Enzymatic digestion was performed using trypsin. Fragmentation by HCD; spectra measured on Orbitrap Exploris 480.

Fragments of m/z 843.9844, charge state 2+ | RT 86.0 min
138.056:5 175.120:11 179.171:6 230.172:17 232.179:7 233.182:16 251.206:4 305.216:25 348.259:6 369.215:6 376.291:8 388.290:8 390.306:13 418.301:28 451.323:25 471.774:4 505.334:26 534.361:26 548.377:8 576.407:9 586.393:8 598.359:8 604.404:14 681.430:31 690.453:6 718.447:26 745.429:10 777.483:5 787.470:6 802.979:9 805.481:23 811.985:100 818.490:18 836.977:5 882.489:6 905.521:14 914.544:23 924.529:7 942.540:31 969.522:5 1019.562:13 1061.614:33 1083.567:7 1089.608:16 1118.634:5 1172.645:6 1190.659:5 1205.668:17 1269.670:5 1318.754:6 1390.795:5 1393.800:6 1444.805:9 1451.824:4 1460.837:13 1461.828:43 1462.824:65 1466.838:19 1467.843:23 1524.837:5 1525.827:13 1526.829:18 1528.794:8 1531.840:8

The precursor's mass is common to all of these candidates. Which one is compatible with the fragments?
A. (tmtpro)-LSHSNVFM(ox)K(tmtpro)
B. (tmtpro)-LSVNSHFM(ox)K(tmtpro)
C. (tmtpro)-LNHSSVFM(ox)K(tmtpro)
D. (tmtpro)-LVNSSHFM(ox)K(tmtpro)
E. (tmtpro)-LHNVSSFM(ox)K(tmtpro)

(B)
b and y ions matched in the spectrum: 9 for A, 15 for B, 8 for C, 12 for D and 8 for E.

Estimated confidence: 99%
Explained peaks:
* 305.216 = whole tag
* 390.306 = a1
* 418.301 = b1
* 451.323 = y1
* 471.774 = b6^2
* 505.334 = b2
* 534.361 = y2-CH4SO
* 576.407 = a3
* 586.393 = b3-H2O
* 598.359 = y2
* 604.404 = b3
* 681.430 = y3-CH4SO
* 690.453 = a4
* 718.447 = b4
* 745.429 = y3
* 777.483 = a5
* 787.470 = b5-H2O
* 805.481 = b5
* 811.985 = precursor-CH4SO^2
* 818.490 = y4-CH4SO
* 882.489 = y4
* 905.521 = y5-CH4SO
* 914.544 = a6
* 924.529 = b6-H2O
* 942.540 = b6
* 969.522 = y5
* 1019.562 = y6-CH4SO
* 1061.614 = a7
* 1083.567 = y6
* 1089.608 = b7
* 1118.634 = y7-CH4SO
* 1172.645 = b8-CH4SO
* 1205.668 = y8-CH4SO
* 1269.670 = y8